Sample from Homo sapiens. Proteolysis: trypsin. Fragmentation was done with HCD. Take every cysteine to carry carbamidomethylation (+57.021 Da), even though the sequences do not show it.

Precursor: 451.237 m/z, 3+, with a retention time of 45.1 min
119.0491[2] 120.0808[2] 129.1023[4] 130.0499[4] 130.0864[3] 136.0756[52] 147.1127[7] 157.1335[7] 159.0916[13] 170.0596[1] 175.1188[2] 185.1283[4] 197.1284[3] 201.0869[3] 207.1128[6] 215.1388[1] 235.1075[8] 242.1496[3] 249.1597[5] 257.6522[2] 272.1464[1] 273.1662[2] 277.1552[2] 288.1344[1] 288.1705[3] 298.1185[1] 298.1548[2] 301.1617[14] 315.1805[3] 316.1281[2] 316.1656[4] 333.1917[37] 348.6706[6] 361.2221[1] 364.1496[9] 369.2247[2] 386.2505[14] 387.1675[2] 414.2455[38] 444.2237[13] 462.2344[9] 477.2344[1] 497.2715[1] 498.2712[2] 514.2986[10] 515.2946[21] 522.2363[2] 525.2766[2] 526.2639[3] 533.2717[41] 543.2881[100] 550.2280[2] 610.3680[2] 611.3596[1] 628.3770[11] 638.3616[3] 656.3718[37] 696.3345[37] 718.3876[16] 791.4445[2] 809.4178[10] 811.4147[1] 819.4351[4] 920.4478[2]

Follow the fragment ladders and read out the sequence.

Charge 3+ and m/z 451.237 put the neutral mass of the precursor at 1350.689 Da.

For the y series, read from the C-terminus and start from water plus a proton (19.018):
y1 147.1127: +128.0949 = K
y2 333.1917: +186.0790 = W
y3 462.2344: +129.0427 = E
y4 533.2717: +71.0373 = A
y5 696.3345: +163.0628 = Y
y6 809.4178: +113.0833 = L/I
From the last y ion to the intact peptide (MH+): 542.28 = a stretch of undetermined residues

The b series is read from the N-terminus and starts from a proton (1.007):
b(n) 301.1617: +300.1544 = a stretch of undetermined residues
b(n) 414.2455: +113.0838 = L/I
b(n) 543.2881: +129.0426 = E
b(n) 656.3718: +113.0837 = L/I
b(n) 819.4351: +163.0633 = Y

Together the steps give (300.1544 Da)LELYAEWK, with each open stretch written as its mass. Mass does not tell L from I, so L stands for either.

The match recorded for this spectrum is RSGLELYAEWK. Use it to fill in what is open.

The gap of 300.1544 is RSG, calculated 300.155.
Calculated mass 1350.693 Da; observed 1350.689 Da.

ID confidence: firm, 99%
Fragment annotation:
* 543.2881 = b5
* 136.0756 = imm Y
* 533.2717 = y4
* 414.2455 = b4
* 333.1917 = y2
* 656.3718 = b6
* 696.3345 = y5
* 515.2946 = a5
* 301.1617 = b3
* 386.2505 = a4
* 159.0916 = imm W
* 444.2237 = y3-H2O
* 628.3770 = a6
* 809.4178 = y6
* 462.2344 = y3
* 364.1496 = int YAE
* 235.1075 = int YA
* 147.1127 = y1
* 207.1128 = int YA-CO
* 348.6706 = y5++
* 249.1597 = int LY-CO
* 316.1656 = y2-NH3
* 129.1023 = y1-H2O
* 819.4351 = b7
* 638.3616 = b6-H2O
* 130.0864 = y1-NH3
* 201.0869 = int AE
* 526.2639 = b5-NH3
* 315.1805 = y2-H2O
* 550.2280 = int YAEW
* 525.2766 = b5-H2O
* 273.1662 = a3
* 277.1552 = int LY
* 316.1281 = int EW
* 387.1675 = int AEW
* 920.4478 = y7-H2O
* 791.4445 = a7
* 288.1344 = int EW-CO
* 272.1464 = b5++
* 298.1185 = int EW-H2O
* 477.2344 = int ELYA